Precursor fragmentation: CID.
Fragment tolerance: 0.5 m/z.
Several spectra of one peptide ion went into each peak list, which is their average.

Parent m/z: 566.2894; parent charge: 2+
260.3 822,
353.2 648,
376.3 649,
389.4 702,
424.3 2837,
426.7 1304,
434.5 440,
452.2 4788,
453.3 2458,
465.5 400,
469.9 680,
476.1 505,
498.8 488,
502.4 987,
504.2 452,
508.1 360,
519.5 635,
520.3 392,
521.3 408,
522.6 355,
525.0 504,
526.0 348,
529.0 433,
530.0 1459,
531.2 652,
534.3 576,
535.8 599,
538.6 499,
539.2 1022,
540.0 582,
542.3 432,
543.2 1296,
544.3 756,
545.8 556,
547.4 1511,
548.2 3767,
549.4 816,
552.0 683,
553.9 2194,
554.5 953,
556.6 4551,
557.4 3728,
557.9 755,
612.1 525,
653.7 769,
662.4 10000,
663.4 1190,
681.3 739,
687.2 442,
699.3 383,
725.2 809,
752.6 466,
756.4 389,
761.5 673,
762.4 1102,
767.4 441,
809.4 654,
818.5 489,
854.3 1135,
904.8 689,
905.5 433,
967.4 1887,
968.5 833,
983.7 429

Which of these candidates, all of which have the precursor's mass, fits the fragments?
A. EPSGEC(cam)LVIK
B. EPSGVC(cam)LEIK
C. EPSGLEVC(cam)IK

B
Matches (b and y ions) = 5 for A, 9 for B and 6 for C.

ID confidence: near certain, 99%
Explained peaks: y2 at 260.3, b4-H2O at 353.2, y3 at 389.4, b5-H2O at 452.2, y4 at 502.4, y5 at 662.4, y5 isotope at 663.4, y6 at 761.5, y7 at 818.5, b8-H2O at 854.3, y8 at 905.5, b9-H2O at 967.4, b9-H2O isotope at 968.5